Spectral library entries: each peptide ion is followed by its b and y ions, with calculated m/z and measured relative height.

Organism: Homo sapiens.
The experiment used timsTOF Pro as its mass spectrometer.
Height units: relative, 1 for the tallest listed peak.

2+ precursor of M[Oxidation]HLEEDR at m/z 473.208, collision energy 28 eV
290.146 | 0.68 "y2+"
419.188 | 1.00 "y3+"
548.231 | 0.67 "y4+"
661.315 | 0.87 "y5+"
798.374 | 0.92 "y6+"

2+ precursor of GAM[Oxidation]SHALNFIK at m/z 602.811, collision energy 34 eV
500.192 | 0.82 "b5+"
521.308 | 0.91 "y4+"
634.392 | 0.43 "y5+"
684.313 | 0.72 "b7+"
705.429 | 0.37 "y6+"
798.356 | 0.49 "b8+"
842.488 | 0.53 "y7+"
929.520 | 0.38 "y8+"
945.425 | 1.00 "b9+"
1058.509 | 0.57 "b10+"

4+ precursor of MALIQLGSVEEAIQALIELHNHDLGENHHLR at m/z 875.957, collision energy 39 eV
288.203 | 0.58 "y2+"
316.169 | 0.42 "b3+"
425.262 | 0.15 "y3+"
429.253 | 0.25 "b4+"
488.260 | 0.33 "y8++"
557.312 | 0.87 "b5+"
562.321 | 0.51 "y4+"
614.302 | 0.37 "y10++"
670.396 | 1.00 "b6+"
671.324 | 0.30 "y11++"
676.364 | 0.26 "y5+"
727.417 | 0.24 "b7+"
739.853 | 0.41 "y12++"
796.395 | 0.26 "y13++"
805.406 | 0.04 "y6+"
814.449 | 0.25 "b8+"
860.917 | 0.67 "y14++"
862.428 | 0.36 "y7+"
913.518 | 0.44 "b9+"
917.459 | 0.65 "y15++"
974.001 | 0.87 "y16++"
975.512 | 0.27 "y8+"
1009.519 | 0.79 "y17++"
1042.560 | 0.17 "b10+"
1073.549 | 0.72 "y18++"
1080.590 | 0.25 "b20++"
1090.539 | 0.18 "y9+"
1130.091 | 0.44 "y19++"
1165.609 | 0.91 "y20++"
1171.603 | 0.15 "b11+"
1206.141 | 0.24 "b22++"
1227.598 | 0.29 "y10+"
1230.130 | 0.33 "y21++"
1242.640 | 0.29 "b12+"
1294.652 | 0.65 "y22++"
1341.641 | 0.33 "y11+"
1344.186 | 0.30 "y23++"
1355.724 | 0.17 "b13+"
1387.702 | 0.22 "y24++"
1416.213 | 0.41 "y25++"
1470.250 | 0.24 "b27++"
1472.755 | 0.20 "y26++"
1478.700 | 0.19 "y12+"
1591.784 | 0.16 "y13+"

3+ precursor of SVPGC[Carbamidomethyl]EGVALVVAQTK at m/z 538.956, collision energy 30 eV
248.160 | 0.17 "y2+"
341.182 | 0.11 "b4+"
376.219 | 0.51 "y3+"
447.256 | 0.84 "y4+"
546.325 | 1.00 "y5+"
637.842 | 0.19 "y12++"
645.393 | 0.75 "y6+"
687.277 | 0.25 "b7+"
714.879 | 0.38 "y14++"
758.477 | 0.63 "y7+"
786.345 | 0.18 "b8+"
829.514 | 0.85 "y8+"
857.382 | 0.19 "b9+"
928.583 | 0.14 "y9+"
970.466 | 0.13 "b10+"
985.604 | 0.22 "y10+"
1114.647 | 0.16 "y11+"
1274.677 | 0.08 "y12+"
1331.699 | 0.06 "y13+"

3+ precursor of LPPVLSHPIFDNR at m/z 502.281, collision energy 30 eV
211.144 | 0.23 "b2+"
276.132 | 0.04 "y4++"
289.162 | 0.15 "y2+"
308.197 | 0.17 "b3+"
381.201 | 0.25 "y6++"
407.265 | 0.13 "b4+"
449.730 | 0.45 "y7++"
493.246 | 0.22 "y8++"
549.788 | 0.30 "y9++"
551.257 | 0.56 "y4+"
599.322 | 0.39 "y10++"
647.849 | 0.27 "y11++"
664.341 | 0.30 "y5+"
696.375 | 0.25 "y12++"
744.440 | 0.25 "b7+"
761.394 | 1.00 "y6+"
898.453 | 0.32 "y7+"
985.485 | 0.60 "y8+"
1098.569 | 0.12 "y9+"
1197.637 | 0.13 "y10+"

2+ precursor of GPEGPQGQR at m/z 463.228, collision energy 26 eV
284.124 | 0.84 "b3+"
360.199 | 0.40 "y3+"
438.198 | 0.31 "b5+"
488.258 | 0.64 "y4+"
585.310 | 0.27 "y5+"
642.332 | 1.00 "y6+"
771.374 | 0.69 "y7+"
868.427 | 0.84 "y8+"

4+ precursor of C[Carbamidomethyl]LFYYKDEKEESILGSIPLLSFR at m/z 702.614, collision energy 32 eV
421.190 | 0.52 "b3+"
522.303 | 0.71 "y4+"
635.388 | 0.43 "y5+"
732.440 | 0.77 "y6+"
747.317 | 0.48 "b5+"
853.393 | 1.00 "b13++"
981.961 | 0.70 "b16++"
989.578 | 0.32 "y9+"
1038.503 | 0.35 "b17++"
1102.662 | 0.88 "y10+"

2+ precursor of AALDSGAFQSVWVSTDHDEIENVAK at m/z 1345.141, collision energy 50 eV
560.304 | 1.00 "y5+"
673.388 | 0.77 "y6+"
802.430 | 0.69 "y7+"
1054.516 | 0.97 "y9+"
1357.623 | 0.93 "y12+"
1456.691 | 0.53 "y13+"

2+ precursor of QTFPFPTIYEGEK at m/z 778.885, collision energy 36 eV
377.182 | 0.51 "b3+"
462.219 | 1.00 "y4+"
621.303 | 0.68 "b5+"
625.283 | 0.83 "y5+"
839.415 | 0.74 "y7+"
936.467 | 0.52 "y8+"
1083.536 | 0.41 "y9+"
1180.589 | 0.31 "y10+"
1327.657 | 0.63 "y11+"

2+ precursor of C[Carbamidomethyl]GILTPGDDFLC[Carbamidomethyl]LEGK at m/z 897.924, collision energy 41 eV
218.059 | 0.60 "b2+"
331.143 | 0.73 "b3+"
444.228 | 0.62 "b4+"
446.261 | 0.60 "y4+"
545.275 | 0.52 "b5+"
606.292 | 0.54 "y5+"
699.349 | 0.36 "b7+"
719.376 | 0.62 "y6+"
866.444 | 0.57 "y7+"
929.403 | 0.81 "b9+"
981.471 | 0.64 "y8+"
1076.472 | 0.47 "b10+"
1096.498 | 0.71 "y9+"
1153.519 | 0.22 "y10+"
1250.572 | 1.00 "y11+"
1351.620 | 0.25 "y12+"

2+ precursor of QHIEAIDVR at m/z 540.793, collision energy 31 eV
274.187 | 1.00 "y2+"
502.298 | 0.48 "y4+"
573.336 | 0.25 "y5+"
579.289 | 0.75 "b5+"
702.378 | 0.48 "y6+"
815.462 | 0.28 "y7+"

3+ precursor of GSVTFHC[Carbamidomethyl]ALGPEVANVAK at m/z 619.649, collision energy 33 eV
218.150 | 0.24 "y2+"
315.156 | 0.30 "b6++"
317.218 | 0.09 "y3+"
345.177 | 0.15 "b4+"
395.171 | 0.13 "b7++"
414.235 | 0.51 "y8++"
430.690 | 0.18 "b8++"
431.261 | 0.45 "y4+"
442.745 | 0.21 "y9++"
492.245 | 0.06 "b5+"
502.298 | 0.74 "y5+"
515.742 | 0.17 "b10++"
564.269 | 0.05 "b11++"
601.367 | 0.74 "y6+"
628.790 | 0.15 "b12++"
629.304 | 0.26 "b6+"
678.324 | 0.11 "b13++"
683.351 | 0.21 "y13++"
730.409 | 0.79 "y7+"
756.885 | 0.12 "y14++"
789.335 | 0.35 "b7+"
807.409 | 0.21 "y15++"
820.398 | 0.09 "b16++"
827.462 | 1.00 "y8+"
856.943 | 0.12 "y16++"
860.372 | 0.81 "b8+"
884.484 | 0.93 "y9+"
900.459 | 0.10 "y17++"
973.456 | 0.34 "b9+"
997.568 | 0.32 "y10+"
1030.478 | 0.55 "b10+"
1068.605 | 0.19 "y11+"
1127.530 | 0.06 "b11+"
1228.635 | 0.10 "y12+"
1256.573 | 0.08 "b12+"